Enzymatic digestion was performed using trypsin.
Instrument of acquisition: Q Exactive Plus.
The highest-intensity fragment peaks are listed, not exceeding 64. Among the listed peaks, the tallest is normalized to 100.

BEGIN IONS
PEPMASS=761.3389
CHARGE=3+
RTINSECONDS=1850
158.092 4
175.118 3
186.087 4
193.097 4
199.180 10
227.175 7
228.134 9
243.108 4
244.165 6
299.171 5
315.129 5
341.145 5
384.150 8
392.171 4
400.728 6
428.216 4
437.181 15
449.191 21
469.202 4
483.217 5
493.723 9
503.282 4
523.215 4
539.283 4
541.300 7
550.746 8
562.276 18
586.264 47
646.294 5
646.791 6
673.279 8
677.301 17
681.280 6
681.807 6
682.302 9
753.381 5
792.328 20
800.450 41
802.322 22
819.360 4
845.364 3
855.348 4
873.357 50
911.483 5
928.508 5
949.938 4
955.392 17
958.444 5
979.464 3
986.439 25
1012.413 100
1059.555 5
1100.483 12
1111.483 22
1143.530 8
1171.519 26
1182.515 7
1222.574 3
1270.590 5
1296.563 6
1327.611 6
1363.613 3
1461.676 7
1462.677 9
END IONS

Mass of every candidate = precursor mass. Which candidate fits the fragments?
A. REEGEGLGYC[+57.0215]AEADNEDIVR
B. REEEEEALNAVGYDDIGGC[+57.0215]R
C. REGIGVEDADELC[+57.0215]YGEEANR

Choose B, REEEEEALNAVGYDDIGGC[+57.0215]R.

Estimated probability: 0.99
Peak labels:
y_1-NH3	158.092
y_1	175.118
int. NA	186.087
int. LN	228.134
int. ALN	299.171
y_3	392.171
int. EALN	428.216
b_7(2+)	437.181
y_4	449.191
b_8(2+)	493.723
b_9(2+)	550.746
y_5	562.276
b_10(2+)	586.264
b_5	673.279
y_6	677.301
y_7	792.328
b_6	802.322
a_7	845.364
b_7-H2O	855.348
b_7	873.357
y_8	955.392
a_8	958.444
b_8	986.439
y_9	1012.413
b_9	1100.483
y_10	1111.483
a_10	1143.530
b_10	1171.519
y_11	1182.515
b_11	1270.590
y_12	1296.563
b_12	1327.611
y_14-H2O	1462.677